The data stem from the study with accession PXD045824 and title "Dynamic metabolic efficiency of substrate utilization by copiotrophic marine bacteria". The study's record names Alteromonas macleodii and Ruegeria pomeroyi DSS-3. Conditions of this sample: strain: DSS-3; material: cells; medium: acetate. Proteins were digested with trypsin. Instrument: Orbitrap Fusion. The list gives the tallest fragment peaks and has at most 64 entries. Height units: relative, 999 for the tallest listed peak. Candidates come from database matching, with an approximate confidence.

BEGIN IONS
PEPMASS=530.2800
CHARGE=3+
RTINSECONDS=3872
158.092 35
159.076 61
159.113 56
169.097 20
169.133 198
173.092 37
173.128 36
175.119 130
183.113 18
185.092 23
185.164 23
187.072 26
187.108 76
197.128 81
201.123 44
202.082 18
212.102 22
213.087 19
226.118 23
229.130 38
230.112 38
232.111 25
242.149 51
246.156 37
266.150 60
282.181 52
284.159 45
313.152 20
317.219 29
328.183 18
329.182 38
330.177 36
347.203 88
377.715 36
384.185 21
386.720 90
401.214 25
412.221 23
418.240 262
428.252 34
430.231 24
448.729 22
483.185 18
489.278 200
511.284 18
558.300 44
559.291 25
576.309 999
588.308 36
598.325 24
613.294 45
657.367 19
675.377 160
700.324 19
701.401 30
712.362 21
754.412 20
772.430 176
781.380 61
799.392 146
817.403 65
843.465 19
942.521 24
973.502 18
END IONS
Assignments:
y1+ +R 175.119
y2+ +A 246.156
y3+ +T 347.203
y4+ +A 418.240
y5+ +A 489.278
y6+ +S 576.309
y7+ +V 675.377
y8+ +P 772.430
y8++ 386.720
y9++ +S 430.231
y11+ +GG 973.502
b2+ +VS 187.108
b4+ +LQ 428.252
b9+ 817.403
y1-NH3+ 158.092
y2-NH3+ 229.130
y3-NH3+ 330.177
y4-NH3+ 401.214
y6-H2O+ 558.300
y7-H2O+ 657.367
y8-H2O+ 754.412
y8-H2O++ 377.715
b2-H2O+ 169.097
b3-H2O+ 282.181
b5-H2O+ 511.284
b8-H2O+ 712.362
b9-H2O+ 799.392
a2+ 159.113
internal SA 159.076
internal PV-CO 169.133
internal AT 173.092
internal SL-CO 173.128
internal SL-H2O 183.113
internal SP 185.092
internal PV 197.128
internal SL 201.123
internal SGG 202.082
internal QT-H2O 212.102
internal QT 230.112
internal LQ 242.149
internal SPV-H2O 266.150
internal SPV 284.159
internal SLQ 329.182
First choice: VSLQTSGGSPVSAATAR - 0.99
Precursor error: -2.2 ppm | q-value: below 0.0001 | Species: Ruegeria pomeroyi | Neutral mass: 1587.818 Da